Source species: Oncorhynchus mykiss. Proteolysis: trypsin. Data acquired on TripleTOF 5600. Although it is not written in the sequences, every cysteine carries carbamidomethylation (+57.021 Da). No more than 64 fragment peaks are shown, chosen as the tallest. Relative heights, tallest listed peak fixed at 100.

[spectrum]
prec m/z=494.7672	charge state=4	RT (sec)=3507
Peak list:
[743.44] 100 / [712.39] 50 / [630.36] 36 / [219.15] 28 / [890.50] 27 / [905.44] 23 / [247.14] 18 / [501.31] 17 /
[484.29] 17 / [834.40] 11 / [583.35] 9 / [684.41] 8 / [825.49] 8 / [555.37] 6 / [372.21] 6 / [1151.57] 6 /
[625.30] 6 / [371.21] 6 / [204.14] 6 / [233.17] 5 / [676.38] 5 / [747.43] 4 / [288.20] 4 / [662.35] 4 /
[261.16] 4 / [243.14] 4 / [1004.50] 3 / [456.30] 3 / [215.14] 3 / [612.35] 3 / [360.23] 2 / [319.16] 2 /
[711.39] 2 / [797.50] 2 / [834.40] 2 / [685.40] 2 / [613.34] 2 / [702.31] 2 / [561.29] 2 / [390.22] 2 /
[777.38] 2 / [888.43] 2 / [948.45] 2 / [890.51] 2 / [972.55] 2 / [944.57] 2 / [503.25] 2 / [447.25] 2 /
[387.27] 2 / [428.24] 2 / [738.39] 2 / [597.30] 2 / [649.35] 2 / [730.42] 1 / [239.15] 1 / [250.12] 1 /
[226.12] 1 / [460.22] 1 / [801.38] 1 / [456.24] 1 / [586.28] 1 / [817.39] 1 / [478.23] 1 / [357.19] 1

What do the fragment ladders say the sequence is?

Precursor: m/z 494.7672; charge: 4+; neutral mass: 1975.040 Da.

y series, read from the C-terminus, starting from water plus a proton (19.018):
y2 204.14: +185.12 = possibly G + K
y3 319.16: +115.02 = D
y4 447.25: +128.09 = K
y6 662.35: +215.10 = possibly N + T, or Q + S
y7 777.38: +115.03 = D
y8 834.40: +57.02 = G
y9 905.44: +71.04 = A
y10 1004.50: +99.06 = V
y11 1151.57: +147.07 = F
Remainder from the last y ion to MH+: 824.48 = a gap of unknown composition

Series: b; read from: N-terminus; start: a proton (1.007):
b? 371.21: +370.20 = a gap of unknown composition
b? 484.29: +113.08 = L/I
b? 583.35: +99.06 = V
b? 712.39: +129.04 = E
b? 825.49: +113.10 = L/I
b? 972.55: +147.06 = F

Combined: <370.20>LVELFVAGD<215.10>KD<185.12>. These steps give only the mass of each gap. Read L as L or I.

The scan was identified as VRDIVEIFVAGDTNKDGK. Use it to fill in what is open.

Gap 370.20 -> VRD (370.196)
Gap 215.10 -> TN (215.091)
Gap 185.12 -> GK (185.116)
Total: 1975.037 Da calculated, 1975.040 Da from the precursor.

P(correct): 99%
Labelled peaks: 204.14 (y2) | 239.15 (b2-NH3) | 319.16 (y3) | 360.23 (internal IFV) | 371.21 (b3) | 447.25 (y4) | 484.29 (b4) | 583.35 (b5) | 649.35 (b12-NH3(2+)) | 662.35 (y6) | 712.39 (b6) | 738.39 (y14-NH3(2+)) | 777.38 (y7) | 825.49 (b7) | 834.40 (y8) | 905.44 (y9) | 972.55 (b8) | 1004.50 (y10) | 1151.57 (y11)